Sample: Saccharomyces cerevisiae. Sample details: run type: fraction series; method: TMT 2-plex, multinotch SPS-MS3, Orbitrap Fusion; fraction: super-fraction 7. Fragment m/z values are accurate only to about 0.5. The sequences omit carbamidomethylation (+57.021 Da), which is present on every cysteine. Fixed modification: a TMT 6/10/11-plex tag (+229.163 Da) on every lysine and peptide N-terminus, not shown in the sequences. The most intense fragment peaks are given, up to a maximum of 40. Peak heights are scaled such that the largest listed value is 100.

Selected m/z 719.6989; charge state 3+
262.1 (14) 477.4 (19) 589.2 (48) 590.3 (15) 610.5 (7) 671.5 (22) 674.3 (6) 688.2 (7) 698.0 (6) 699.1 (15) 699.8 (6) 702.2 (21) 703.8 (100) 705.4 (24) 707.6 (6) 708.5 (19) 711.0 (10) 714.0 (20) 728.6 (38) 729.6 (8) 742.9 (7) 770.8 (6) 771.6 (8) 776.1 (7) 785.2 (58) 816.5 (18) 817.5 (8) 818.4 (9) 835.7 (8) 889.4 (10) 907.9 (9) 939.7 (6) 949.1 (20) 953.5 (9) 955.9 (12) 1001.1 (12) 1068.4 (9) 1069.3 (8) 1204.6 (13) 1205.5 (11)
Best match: VDCTLATVDHNIPTESR
Confidence in the match: 0.99
Modified residues: only the fixed ones | Chemical formula: C87[13C]4H150N25[15N]O32S | Mass error: +0.6 ppm | Share of listed intensity explained: 58% | Backbone bonds with an ion: 10 of 16 | Protein match: 3-isopropylmalate dehydratase (LEU1, P07264)
Ions assigned:
  262.1 y2
  477.4 y8++
  589.2 y5
  590.3 y5 13C
  610.5 y16+++
  671.5 b10++
  702.2 y6
  705.4 b4
  714.0 prec-H2O+++
  728.6 b11++
  776.1 b12-H2O++
  785.2 b12++
  816.5 y7
  817.5 y7 13C
  818.4 b5
  889.4 b6
  953.5 y8
  1068.4 y9
  1204.6 b9
  1205.5 b9 13C